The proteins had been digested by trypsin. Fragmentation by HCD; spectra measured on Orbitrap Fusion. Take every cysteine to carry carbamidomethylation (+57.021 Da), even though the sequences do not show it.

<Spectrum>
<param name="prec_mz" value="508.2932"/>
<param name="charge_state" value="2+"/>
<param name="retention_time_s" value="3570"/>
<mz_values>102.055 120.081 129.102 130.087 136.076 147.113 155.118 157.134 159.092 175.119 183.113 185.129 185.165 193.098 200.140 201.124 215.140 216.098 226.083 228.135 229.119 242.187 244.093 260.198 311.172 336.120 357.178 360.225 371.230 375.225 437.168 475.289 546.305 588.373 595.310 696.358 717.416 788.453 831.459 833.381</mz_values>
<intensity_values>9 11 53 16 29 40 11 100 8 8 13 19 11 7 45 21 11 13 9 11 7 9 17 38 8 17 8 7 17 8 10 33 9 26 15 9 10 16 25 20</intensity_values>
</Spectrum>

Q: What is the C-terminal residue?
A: Lysine (K).

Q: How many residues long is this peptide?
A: Length: 10 residues.

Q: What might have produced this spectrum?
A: ALNELGGTLK
Probability correct: 0.99

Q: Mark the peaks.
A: 102.06 = imm. E; 129.10 = y1-18; 130.09 = y1-17; 147.11 = y1; 157.13 = a2; 185.13 = b2; 200.14 = internal-LN-28; 215.14 = internal-TL; 216.10 = internal-GGT; 226.08 = internal-NE-18; 228.14 = internal-LN; 244.09 = internal-NE; 260.20 = y2; 357.18 = internal-LNE; 475.29 = y5; 588.37 = y6; 717.42 = y7; 831.46 = y8
Probable second peptide in the scan: IKEIVNETGYDIK [z=3] - 242.19 = b2; 371.23 = b3; 375.23 = y3; 595.31 = y5; 696.36 = y6